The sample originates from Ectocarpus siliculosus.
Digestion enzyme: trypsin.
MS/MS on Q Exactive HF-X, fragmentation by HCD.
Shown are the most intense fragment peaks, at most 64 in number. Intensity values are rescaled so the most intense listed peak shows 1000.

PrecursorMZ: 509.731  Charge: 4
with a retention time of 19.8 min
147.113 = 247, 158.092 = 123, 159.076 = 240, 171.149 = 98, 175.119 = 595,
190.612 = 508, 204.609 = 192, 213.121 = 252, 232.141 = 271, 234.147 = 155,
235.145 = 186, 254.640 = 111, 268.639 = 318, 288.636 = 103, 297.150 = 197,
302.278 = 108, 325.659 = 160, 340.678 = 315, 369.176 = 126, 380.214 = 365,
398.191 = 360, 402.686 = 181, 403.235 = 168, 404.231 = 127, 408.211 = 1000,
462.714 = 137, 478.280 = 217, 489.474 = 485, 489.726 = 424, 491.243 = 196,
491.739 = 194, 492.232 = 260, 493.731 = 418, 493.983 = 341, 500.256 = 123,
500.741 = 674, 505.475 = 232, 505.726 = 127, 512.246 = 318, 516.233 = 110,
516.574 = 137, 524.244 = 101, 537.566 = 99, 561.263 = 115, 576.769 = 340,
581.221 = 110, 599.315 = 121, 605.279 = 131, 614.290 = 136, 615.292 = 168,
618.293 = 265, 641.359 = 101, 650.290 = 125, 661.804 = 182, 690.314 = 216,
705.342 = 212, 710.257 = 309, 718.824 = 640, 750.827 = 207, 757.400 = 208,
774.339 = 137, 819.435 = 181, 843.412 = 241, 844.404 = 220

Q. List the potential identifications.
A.
* GRGHQGGSM(ox)EVEDRYEGR (prob. 0.99)

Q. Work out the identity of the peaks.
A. 158.09 y1-17, 175.12 y1, 204.61 b4^2, 232.14 y2, 268.64 b5^2, 288.64 b6-17^2, 297.15 b6^2, 325.66 b7^2, 340.68 y5^2, 369.18 b8^2, 380.21 a4, 398.19 y6^2, 408.21 b4, 462.71 y7^2, 493.73 precursor-64^4, 493.98 precursor-64^4 iso1, 505.48 precursor-17^4, 505.73 precursor-17^4 iso1, 512.25 y8^2, 524.24 y4, 576.77 y9^2, 650.29 y10^2, 718.82 y13-64^2, 750.83 y13^2

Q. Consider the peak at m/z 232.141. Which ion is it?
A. Ion y2 is the peak at m/z 232.141: the last 2 residues (GR), charge 1+.

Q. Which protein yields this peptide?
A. RNA-binding protein 8A (Esi_0189_0043, D7FPG0), residues 62 to 79.

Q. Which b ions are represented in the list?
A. b4, b5, b6, b7 and b8.

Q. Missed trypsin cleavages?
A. 2, namely after R2 and R14.